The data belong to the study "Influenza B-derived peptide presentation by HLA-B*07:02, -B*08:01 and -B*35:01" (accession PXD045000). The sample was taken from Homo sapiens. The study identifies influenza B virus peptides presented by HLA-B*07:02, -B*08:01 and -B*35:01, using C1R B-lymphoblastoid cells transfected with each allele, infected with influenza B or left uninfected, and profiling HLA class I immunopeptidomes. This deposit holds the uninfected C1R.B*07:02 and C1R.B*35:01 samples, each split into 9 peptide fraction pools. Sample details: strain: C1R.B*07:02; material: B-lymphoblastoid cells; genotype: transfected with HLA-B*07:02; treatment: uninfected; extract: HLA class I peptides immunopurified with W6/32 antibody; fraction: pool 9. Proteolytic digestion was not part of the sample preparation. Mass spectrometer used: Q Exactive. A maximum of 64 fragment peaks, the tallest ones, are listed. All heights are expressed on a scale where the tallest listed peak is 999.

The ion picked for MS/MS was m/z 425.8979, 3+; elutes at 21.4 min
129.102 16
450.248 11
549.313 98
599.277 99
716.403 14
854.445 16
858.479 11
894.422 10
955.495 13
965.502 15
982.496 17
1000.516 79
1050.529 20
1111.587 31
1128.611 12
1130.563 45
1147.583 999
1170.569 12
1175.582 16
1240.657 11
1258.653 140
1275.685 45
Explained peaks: 450.248 = y3+, 549.313 = y4+, 894.422 = y7+, 1050.529 = y8+, 1147.583 = y9+, 1130.563 = y9-NH3+, 1275.685 = precursor+, 599.277 = internal-PRETD
Hits:
#1 KPRETDVRQF [99%]
PTMs: none
Calculated monoisotopic mass: 1274.6731 Da
From protein: Centrosomal protein of 95 kDa (CEP95, Q96GE4)
Observed mass: 1274.672 Da